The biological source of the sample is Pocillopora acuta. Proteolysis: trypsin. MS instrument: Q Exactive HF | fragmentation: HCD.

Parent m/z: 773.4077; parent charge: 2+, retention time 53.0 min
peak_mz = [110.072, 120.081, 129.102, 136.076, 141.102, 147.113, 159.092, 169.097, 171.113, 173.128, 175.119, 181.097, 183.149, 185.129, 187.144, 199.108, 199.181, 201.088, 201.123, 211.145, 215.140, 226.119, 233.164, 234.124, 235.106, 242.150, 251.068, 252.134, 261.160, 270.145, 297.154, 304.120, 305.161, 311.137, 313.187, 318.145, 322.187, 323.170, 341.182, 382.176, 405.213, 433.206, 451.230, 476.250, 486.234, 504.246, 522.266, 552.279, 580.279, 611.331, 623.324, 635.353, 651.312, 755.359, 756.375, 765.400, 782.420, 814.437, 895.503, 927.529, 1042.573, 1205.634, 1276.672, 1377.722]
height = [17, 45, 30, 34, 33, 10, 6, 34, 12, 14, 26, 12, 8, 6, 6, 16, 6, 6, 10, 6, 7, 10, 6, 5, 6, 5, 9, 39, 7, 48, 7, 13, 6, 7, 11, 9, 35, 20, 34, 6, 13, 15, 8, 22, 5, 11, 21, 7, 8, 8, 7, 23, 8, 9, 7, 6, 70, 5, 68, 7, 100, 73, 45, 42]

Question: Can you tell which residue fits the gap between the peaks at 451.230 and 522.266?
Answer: The separation is 71.036, consistent with alanine (A) at residue mass 71.037.

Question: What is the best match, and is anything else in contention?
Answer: APTAYFIFLAEFR
Probability: 0.99

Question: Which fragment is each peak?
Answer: 120.081 (Imm-F), 136.076 (Imm-Y), 141.102 (a(2)), 169.097 (b(2)), 171.113 (internal PT-CO), 175.119 (y(1)), 181.097 (internal PT-H2O), 185.129 (internal LA), 199.108 (internal PT), 201.088 (internal AE), 233.164 (internal FI-CO), 235.106 (internal AY), 242.150 (a(3)), 252.134 (b(3)-H2O), 261.160 (internal FI), 270.145 (b(3)), 305.161 (y(2)-NH3), 311.137 (internal YF), 313.187 (a(4)), 322.187 (y(2)), 323.170 (b(4)-H2O), 341.182 (b(4)), 382.176 (internal AYF), 433.206 (internal PTAY), 451.230 (y(3)), 476.250 (a(5)), 486.234 (b(5)-H2O), 504.246 (b(5)), 522.266 (y(4)), 580.279 (internal PTAYF), 635.353 (y(5)), 651.312 (b(6)), 765.400 (y(6)-NH3), 782.420 (y(6)), 895.503 (y(7)), 1042.573 (y(8)), 1205.634 (y(9)), 1276.672 (y(10)), 1377.722 (y(11))

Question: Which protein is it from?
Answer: HMG box domain-containing protein (pdam_00008714, A0A3M6TG64, Pocillopora damicornis), residues 124 to 136 (shared; other genes: 1).

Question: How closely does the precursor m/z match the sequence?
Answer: That is an error of -1.2 ppm, since the calculated m/z is 773.4087.